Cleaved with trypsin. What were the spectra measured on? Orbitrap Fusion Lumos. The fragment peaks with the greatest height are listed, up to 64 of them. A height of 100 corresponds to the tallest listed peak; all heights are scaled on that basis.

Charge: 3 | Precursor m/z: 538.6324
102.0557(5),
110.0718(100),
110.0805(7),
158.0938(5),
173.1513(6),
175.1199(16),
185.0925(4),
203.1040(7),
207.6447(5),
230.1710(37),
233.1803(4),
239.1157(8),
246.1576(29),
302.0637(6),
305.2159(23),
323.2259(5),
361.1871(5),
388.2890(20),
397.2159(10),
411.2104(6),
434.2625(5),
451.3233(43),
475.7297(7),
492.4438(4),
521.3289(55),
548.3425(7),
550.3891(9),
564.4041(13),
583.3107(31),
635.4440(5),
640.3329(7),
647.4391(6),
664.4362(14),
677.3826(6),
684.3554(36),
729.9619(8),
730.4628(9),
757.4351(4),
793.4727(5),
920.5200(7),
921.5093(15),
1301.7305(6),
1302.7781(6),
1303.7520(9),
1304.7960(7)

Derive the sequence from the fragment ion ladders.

The precursor has m/z 538.6324 and charge 3+, which gives a neutral mass of 1612.875 Da.

y ions in order from the C-terminus, measured from water plus a proton (19.018):
y1 451.3233: +432.3055 = K(+304.21)
y2 550.3891: +99.0658 = V
y3 664.4362: +114.0471 = N
y4 793.4727: +129.0365 = E
Step from the last y ion to MH+: 820.41 = an unread stretch

Stepping through the b ions from the N-terminus, beginning from a proton (1.007):
b2 583.3107: +582.3034 = a gap consistent with D + Y, or F + M, after taking off the terminal +304.21
b3 684.3554: +101.0447 = T

Given the precursor mass, the b ion at 684.3554 and the y ion at 793.4727 break bonds that are 137.06 apart: H

From these steps alone: [gap 582.3034]THENVK(tmtpro).

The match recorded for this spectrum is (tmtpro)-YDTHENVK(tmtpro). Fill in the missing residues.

The gap of 582.3034 is (tmtpro)-YD, calculated 582.297.
Total: 1612.871 Da calculated, 1612.875 Da from the precursor.

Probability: 0.99
Peak annotations: 102.0557 (imm(E)); 110.0718 (imm(H)); 305.2159 (cleaved tag); 411.2104 (b4²⁺); 451.3233 (y1); 475.7297 (b5²⁺); 550.3891 (y2); 583.3107 (b2); 664.4362 (y3); 684.3554 (b3); 793.4727 (y4)